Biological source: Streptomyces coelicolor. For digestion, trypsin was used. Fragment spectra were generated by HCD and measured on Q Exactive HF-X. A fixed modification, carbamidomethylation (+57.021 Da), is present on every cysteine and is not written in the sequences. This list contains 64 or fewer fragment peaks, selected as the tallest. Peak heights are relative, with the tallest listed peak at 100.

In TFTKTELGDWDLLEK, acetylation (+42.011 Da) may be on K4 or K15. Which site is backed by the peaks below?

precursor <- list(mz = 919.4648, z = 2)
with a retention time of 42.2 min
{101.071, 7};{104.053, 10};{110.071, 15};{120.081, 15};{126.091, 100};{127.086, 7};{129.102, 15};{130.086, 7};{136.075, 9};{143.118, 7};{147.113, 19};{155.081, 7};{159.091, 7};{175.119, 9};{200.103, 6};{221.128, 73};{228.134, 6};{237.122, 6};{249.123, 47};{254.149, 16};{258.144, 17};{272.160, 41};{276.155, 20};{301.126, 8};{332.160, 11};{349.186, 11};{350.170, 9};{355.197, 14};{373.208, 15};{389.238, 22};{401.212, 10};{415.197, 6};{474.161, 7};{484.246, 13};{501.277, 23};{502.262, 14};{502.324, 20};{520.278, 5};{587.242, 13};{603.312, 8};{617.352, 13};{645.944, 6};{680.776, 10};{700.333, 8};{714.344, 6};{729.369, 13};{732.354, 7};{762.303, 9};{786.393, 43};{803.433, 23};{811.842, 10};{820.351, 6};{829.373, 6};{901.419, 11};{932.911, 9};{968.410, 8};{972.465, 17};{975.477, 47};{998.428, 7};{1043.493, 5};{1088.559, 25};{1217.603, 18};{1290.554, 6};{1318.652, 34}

The location is K4: TFTK[Acetyl]TELGDWDLLEK. Checked against y3 at 389.238, y9 at 1088.559 and y11 at 1318.652: K4 fits, no fit for K15.

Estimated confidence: secure, 99%
Annotated peaks: immonium F = 120.08; immonium K(ac)-NH3 = 126.09; y1-H2O = 129.10; y1-NH3 = 130.09; immonium K(ac) = 143.12; y1 = 147.11; immonium W = 159.09; a2 = 221.13; b2 = 249.12; internal TK[Acetyl]-H2O = 254.15; y2-H2O = 258.14; internal TK[Acetyl] = 272.16; y2 = 276.16; b3-H2O = 332.16; b3 = 350.17; internal TK[Acetyl]T-H2O = 355.20; internal TK[Acetyl]T = 373.21; y3 = 389.24; internal WDL = 415.20; internal GDWD = 474.16; b4-H2O = 502.26; y4 = 502.32; b4 = 520.28; b5-H2O = 603.31; y5 = 617.35; b6-H2O = 732.35; y6-NH3 = 786.39; y6 = 803.43; y7-NH3 = 901.42; y8 = 975.48; y9 = 1088.56; y10 = 1217.60; y11 = 1318.65